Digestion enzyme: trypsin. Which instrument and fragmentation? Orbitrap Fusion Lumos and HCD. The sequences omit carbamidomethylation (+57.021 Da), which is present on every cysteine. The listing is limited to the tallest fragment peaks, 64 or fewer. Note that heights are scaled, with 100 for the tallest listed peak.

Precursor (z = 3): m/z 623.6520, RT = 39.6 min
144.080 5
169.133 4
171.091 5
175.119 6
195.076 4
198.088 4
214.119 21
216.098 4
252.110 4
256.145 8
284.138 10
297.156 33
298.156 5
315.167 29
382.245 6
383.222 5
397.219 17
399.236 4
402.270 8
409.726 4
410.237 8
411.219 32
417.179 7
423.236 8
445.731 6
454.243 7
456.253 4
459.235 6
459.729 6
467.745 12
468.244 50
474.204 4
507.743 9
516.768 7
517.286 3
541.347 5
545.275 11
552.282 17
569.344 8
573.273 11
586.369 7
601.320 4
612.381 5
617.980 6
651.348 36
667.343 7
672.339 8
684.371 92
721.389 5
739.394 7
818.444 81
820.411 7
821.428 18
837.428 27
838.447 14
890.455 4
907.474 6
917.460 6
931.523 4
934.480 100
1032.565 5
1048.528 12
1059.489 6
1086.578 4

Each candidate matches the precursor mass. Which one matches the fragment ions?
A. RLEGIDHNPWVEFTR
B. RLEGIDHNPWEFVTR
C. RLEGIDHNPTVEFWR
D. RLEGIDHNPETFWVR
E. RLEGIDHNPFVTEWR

Which one? A, RLEGIDHNPWVEFTR. b and y ions with a match: 16 for A, 14 for B, 13 for C, 13 for D and 13 for E.

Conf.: 0.99
Matched peaks: y1 175.119 | int HN 252.110 | int PW-CO 256.145 | int PW 284.138 | b3 399.236 | b7++ 411.219 | y3 423.236 | b4 456.253 | b8-H2O++ 459.235 | b8-NH3++ 459.729 | y7++ 467.745 | b8++ 468.244 | b9++ 516.768 | a5 541.347 | y4 552.282 | b5 569.344 | precursor-NH3+++ 617.980 | y5 651.348 | b6-NH3 667.343 | b6 684.371 | y6-NH3 820.411 | b7 821.428 | y6 837.428 | b8-H2O 917.460 | y7 934.480 | y8 1048.528
Looks chimeric with: VNTIPGFDGVVK (2+, m/z 623.35): b2 214.119 | b3 315.167 | y4 402.270 | y7 721.389 | y8 818.444 | y9 931.523